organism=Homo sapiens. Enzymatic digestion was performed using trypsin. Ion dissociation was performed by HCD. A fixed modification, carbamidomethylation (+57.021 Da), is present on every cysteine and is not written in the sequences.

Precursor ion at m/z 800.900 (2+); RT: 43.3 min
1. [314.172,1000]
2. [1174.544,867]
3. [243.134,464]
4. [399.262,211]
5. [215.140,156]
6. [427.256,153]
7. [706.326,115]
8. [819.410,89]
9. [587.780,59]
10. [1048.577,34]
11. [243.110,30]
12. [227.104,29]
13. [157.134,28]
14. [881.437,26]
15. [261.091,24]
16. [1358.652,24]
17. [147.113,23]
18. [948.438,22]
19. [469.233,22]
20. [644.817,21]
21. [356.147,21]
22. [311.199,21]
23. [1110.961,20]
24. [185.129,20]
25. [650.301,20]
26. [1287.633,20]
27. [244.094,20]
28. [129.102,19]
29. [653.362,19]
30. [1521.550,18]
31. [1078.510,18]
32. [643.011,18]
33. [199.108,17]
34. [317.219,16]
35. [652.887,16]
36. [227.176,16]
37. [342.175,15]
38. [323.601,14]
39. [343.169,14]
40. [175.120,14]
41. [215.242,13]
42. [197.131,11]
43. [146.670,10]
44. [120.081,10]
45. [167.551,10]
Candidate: LEALPEELGN[Deamidated]CGGLK
ID confidence: 99%
PTMs: deamidation on N10; Formula: C68H113N17O25S; Monoisotopic mass: 1599.7814 Da; Cleavages seen: 8 of 14; From protein: Volume-regulated anion channel subunit LRRC8E (LRRC8E, Q6NSJ5); Residues: 757-771; Organism: Homo sapiens; Order not fixed by the main ion series: L1-E2, P5-E6, G9-G12, G13-L14
Fragment matches:
1. [314.172,1000] "b3"
2. [1174.544,867] "y11"
3. [243.134,464] "b2"
4. [399.262,211] "a4"
5. [215.140,156] "a2"
6. [427.256,153] "b4"
7. [706.326,115] "y7"
8. [819.410,89] "y8"
9. [587.780,59] "y11(2+)"
10. [1048.577,34] "?"
11. [243.110,30] "?"
12. [227.104,29] "internal PE"
13. [157.134,28] "internal AL-28"
14. [881.437,26] "?"
15. [261.091,24] "?"
16. [1358.652,24] "y13"
17. [147.113,23] "y1"
18. [948.438,22] "y9"
19. [469.233,22] "internal LPEE"
20. [644.817,21] "?"
21. [356.147,21] "internal PEE"
22. [311.199,21] "?"
23. [1110.961,20] "?"
24. [185.129,20] "internal AL"
25. [650.301,20] "?"
26. [1287.633,20] "y12"
27. [244.094,20] "?"
28. [129.102,19] "y1-18"
29. [653.362,19] "b6"
30. [1521.550,18] "?"
31. [1078.510,18] "?"
32. [643.011,18] "?"
33. [199.108,17] "internal PE-28"
34. [317.219,16] "y3"
35. [652.887,16] "?"
36. [227.176,16] "?"
37. [342.175,15] "?"
38. [323.601,14] "?"
39. [343.169,14] "?"
40. [175.120,14] "?"
41. [215.242,13] "?"
42. [197.131,11] "?"
43. [146.670,10] "?"
44. [120.081,10] "?"
45. [167.551,10] "?"